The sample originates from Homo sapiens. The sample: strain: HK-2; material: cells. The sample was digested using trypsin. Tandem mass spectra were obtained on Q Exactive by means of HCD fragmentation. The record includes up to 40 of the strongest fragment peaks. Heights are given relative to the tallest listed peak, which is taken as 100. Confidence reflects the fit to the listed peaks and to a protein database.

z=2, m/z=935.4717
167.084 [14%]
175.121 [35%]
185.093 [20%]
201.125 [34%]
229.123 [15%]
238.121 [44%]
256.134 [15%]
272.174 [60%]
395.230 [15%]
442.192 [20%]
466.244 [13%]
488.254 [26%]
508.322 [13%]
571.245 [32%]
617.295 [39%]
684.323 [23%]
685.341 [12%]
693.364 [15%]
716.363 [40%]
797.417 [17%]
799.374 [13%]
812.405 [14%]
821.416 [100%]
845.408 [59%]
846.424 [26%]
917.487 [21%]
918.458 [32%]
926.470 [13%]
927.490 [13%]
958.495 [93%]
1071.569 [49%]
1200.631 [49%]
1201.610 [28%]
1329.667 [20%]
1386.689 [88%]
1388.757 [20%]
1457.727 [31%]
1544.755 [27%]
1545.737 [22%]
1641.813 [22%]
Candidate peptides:
1. DLPSAGEEILEVESEPR	99%
Chemical formula: C79H128N20O32; Monoisotopic mass: 1868.9004 Da; Precursor mass error: +15.2 ppm; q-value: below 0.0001; Taxon: Homo sapiens; Residues the ladder does not order: D1-L2, S14-E15
Annotation:
167.084 [14%] = internal PS-H2O
175.121 [35%] = y1
185.093 [20%] = internal PS
201.125 [34%] = a2
229.123 [15%] = b2
238.121 [44%] = internal PSA-H2O
256.134 [15%] = internal PSA
272.174 [60%] = y2
395.230 [15%] = ?
442.192 [20%] = ?
466.244 [13%] = ?
488.254 [26%] = y4
508.322 [13%] = ?
571.245 [32%] = internal PSAGEE
617.295 [39%] = y5
684.323 [23%] = ?
685.341 [12%] = y12-NH3^2+
693.364 [15%] = ?
716.363 [40%] = y6
797.417 [17%] = ?
799.374 [13%] = ?
812.405 [14%] = y15-H2O^2+
821.416 [100%] = y15^2+
845.408 [59%] = y7
846.424 [26%] = ?
917.487 [21%] = ?
918.458 [32%] = ?
926.470 [13%] = p-H2O^2+
927.490 [13%] = ?
958.495 [93%] = y8
1071.569 [49%] = y9
1200.631 [49%] = y10
1201.610 [28%] = ?
1329.667 [20%] = y11
1386.689 [88%] = y12
1388.757 [20%] = ?
1457.727 [31%] = y13
1544.755 [27%] = y14
1545.737 [22%] = ?
1641.813 [22%] = y15